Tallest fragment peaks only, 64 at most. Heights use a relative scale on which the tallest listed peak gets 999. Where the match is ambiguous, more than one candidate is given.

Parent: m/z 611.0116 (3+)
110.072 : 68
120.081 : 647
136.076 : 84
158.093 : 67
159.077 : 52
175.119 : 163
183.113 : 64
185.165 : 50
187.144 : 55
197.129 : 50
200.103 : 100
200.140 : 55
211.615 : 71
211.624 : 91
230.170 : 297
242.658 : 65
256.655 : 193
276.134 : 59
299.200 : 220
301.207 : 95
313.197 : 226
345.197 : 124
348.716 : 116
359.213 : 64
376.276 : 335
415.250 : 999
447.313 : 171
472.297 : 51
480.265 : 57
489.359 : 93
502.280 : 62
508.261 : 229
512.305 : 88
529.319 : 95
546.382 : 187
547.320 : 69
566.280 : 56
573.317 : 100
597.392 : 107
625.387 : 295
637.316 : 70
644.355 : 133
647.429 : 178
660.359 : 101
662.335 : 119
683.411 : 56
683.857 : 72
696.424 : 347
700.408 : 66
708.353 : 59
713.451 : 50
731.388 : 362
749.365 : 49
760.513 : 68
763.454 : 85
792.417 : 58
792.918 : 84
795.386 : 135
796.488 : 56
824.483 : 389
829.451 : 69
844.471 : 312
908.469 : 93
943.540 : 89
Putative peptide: [TMT6plex]-ANPLAQVLSAAM[Oxidation]MLR
Confidence in the match: 50%
Alternatives: [TMT6plex]-ANPLAQVLSAAMM[Oxidation]LR (prob. 45%)
Localization is not certain.
Source protein: 3-isopropylmalate dehydrogenase (leuB, Q31N34)
Position in protein: 295-309
Protein's organism: Synechococcus elongatus
Annotated peaks for the leading candidate:
* 158.093 = y1-17
* 175.119 = y1
* 230.170 = intact tag
* 301.207 = b1
* 415.250 = b2
* 502.280 = y4-64
* 512.305 = b3
* 566.280 = y4
* 573.317 = y5-64
* 597.392 = a4
* 625.387 = b4
* 637.316 = y5
* 644.355 = y6-64
* 660.359 = y12^2
* 696.424 = b5
* 708.353 = y6
* 731.388 = y7-64
* 795.386 = y7
* 796.488 = a6
* 824.483 = b6
* 844.471 = y8-64
* 908.469 = y8
* 943.540 = y9-64

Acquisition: Material from Synechococcus elongatus PCC 7942 = FACHB-805 was analysed. Sample conditions: strain: PCC 7942; method: TMT labelling, nanoLC-MS/MS Q Exactive HF-X, HCD DDA; mixed conditions: uninduced, 2 h induced, 4 h induced degron system (3 replicates each). The digesting enzyme was trypsin.